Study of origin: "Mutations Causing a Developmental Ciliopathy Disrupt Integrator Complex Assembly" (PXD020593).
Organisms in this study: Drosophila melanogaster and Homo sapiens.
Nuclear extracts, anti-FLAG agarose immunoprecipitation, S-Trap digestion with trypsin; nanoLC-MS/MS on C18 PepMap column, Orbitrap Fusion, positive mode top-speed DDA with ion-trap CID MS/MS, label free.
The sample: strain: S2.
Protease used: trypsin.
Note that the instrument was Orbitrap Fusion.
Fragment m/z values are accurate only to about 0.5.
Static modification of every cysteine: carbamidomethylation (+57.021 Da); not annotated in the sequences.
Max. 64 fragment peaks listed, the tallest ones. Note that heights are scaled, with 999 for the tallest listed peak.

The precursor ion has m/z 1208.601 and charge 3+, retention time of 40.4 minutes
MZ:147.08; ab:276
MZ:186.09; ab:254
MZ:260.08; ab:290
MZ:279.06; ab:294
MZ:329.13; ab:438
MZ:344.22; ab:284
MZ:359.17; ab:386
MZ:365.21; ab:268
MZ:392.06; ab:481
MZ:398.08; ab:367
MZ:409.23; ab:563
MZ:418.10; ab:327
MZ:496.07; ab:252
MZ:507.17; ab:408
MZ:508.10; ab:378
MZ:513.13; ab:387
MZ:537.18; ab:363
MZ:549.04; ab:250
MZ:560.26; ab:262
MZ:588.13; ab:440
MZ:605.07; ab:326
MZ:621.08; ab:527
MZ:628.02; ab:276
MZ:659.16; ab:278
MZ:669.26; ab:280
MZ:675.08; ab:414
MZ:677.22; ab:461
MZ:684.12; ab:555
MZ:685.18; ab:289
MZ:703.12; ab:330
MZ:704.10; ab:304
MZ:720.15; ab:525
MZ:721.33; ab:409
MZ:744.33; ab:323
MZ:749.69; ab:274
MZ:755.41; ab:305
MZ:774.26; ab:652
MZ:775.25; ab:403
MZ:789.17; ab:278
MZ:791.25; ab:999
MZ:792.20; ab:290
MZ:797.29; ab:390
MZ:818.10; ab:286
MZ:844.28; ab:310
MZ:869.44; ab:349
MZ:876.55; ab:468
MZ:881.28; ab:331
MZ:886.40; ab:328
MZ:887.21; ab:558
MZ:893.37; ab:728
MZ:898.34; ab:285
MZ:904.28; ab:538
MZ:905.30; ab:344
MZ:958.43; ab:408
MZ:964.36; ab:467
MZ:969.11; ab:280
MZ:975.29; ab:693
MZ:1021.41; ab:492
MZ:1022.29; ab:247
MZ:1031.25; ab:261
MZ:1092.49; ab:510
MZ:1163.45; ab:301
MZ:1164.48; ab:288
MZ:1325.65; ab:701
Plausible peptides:
- DYLDNVAIAPPTIGAFLTGQGSGSDAAGASENGFVIK | confident
Modifications: none
Chemical formula: C160H247N41O55
Share of listed intensity explained: 44%
Bond coverage: 18 of 36
Order taken from the database: D1-Y2, P10-T18, G19-G21, S22-D25, S30-E31, N32-F34
Interpreted peaks: [(147.08, "y1"), (260.08, "y2"), (279.06, "b2"), (359.17, "y3"), (392.06, "b3"), (507.17, "b4"), (621.08, "b5"), (659.16, "y6-H2O"), (677.22, "y6"), (720.15, "b6"), (755.41, "y16++"), (791.25, "b7"), (792.20, "b7 M+1"), (876.55, "y19++"), (893.37, "y8"), (904.28, "b8"), (905.30, "b8 M+1"), (964.36, "y9"), (975.29, "b9"), (1021.41, "y10"), (1022.29, "y10 M+1"), (1092.49, "y11 or y23++"), (1163.45, "y12"), (1325.65, "y28++")]